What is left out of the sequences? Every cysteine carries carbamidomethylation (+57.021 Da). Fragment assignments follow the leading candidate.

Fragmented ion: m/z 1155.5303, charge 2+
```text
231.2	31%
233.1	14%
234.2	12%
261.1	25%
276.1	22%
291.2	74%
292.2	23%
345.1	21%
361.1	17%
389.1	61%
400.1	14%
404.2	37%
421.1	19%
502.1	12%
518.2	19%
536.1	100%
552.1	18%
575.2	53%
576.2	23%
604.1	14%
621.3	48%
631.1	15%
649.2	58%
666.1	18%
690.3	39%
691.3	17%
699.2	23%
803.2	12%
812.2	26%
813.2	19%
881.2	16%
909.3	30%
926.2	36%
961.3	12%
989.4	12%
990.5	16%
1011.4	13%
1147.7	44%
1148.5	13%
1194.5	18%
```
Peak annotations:
- y3, 291.2
- y6, 575.2
- y7, 690.3
- y4, 404.2
- y6 M+1, 576.2
- y5, 518.2
- y7 M+1, 691.3
- y8, 803.2
- y9, 989.4
What it could be: {"RTVCEENATMEWIDGNIGSK": 0.90}
Chemical formula: C95H152N28O35S2 | Error: +1.9 ppm | Share of listed intensity explained: 26% | Bond coverage: 7 of 19 | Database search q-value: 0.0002 | From protein: Iron-sulfur cluster assembly protein SufB (sufB, O32162) | Stretches of unproven order: R1-E11, G18-K20

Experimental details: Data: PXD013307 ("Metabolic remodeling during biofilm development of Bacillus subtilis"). Sample species: Bacillus subtilis subsp. subtilis NCIB 3610 = ATCC 6051 = DSM 10. The sample: strain: NCIB 3610; material: pellicle biofilm cells; time: 28 h. Digestion was done with trypsin. Ion dissociation was performed by HCD. Fragment masses are of low resolution, good to about 0.5 m/z.